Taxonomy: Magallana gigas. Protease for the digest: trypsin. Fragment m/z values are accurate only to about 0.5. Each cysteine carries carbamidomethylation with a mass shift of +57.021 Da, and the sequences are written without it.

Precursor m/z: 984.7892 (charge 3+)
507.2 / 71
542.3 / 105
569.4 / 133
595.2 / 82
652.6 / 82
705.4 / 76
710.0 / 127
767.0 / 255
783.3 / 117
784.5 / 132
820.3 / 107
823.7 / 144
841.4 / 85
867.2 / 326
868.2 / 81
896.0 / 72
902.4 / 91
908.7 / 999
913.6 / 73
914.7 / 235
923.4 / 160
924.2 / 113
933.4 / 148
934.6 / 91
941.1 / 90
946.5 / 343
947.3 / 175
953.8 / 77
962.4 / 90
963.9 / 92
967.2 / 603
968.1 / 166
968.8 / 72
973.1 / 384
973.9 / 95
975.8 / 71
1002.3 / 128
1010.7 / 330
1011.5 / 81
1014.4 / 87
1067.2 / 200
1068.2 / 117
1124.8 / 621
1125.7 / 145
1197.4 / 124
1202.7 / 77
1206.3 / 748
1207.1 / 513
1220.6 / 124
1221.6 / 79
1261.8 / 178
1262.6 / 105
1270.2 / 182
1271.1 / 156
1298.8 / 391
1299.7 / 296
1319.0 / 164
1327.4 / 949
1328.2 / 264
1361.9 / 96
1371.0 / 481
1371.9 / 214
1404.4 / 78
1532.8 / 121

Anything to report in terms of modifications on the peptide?
No, none.

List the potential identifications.
DPSGGQYDLSSLSLNDDNYQTIDHVAK
Conf.: 0.99
Lower-ranked matches: none

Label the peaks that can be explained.
* 542.3 = b6
* 569.4 = y5
* 652.6 = y11(2+)
* 705.4 = b7
* 710.0 = y12(2+)
* 767.0 = y13(2+)
* 783.3 = y7
* 820.3 = b8
* 823.7 = y14(2+)
* 867.2 = y15(2+)
* 923.4 = y16(2+)
* 933.4 = b9
* 934.6 = b9 13C
* 946.5 = y26(3+)
* 967.2 = y17(2+)
* 1010.7 = y18(2+)
* 1067.2 = y19(2+)
* 1124.8 = y20(2+)
* 1202.7 = b12-18
* 1206.3 = y21(2+)
* 1220.6 = b12
* 1221.6 = b12 13C
* 1270.2 = y22(2+)
* 1298.8 = y23(2+)
* 1327.4 = y24(2+)
* 1361.9 = y25-18(2+)
* 1371.0 = y25(2+)
* 1532.8 = y13

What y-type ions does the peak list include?
y5, y7, y11, y12, y13, y14, y15, y16, y17, y18, y19, y20, y21, y22, y23, y24, y25 and y26.

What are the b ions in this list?
b6, b7, b8, b9 and b12.

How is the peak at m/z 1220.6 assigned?
m/z 1220.6 represents b12, namely the first 12 residues (DPSGGQYDLSSL), charge 1+.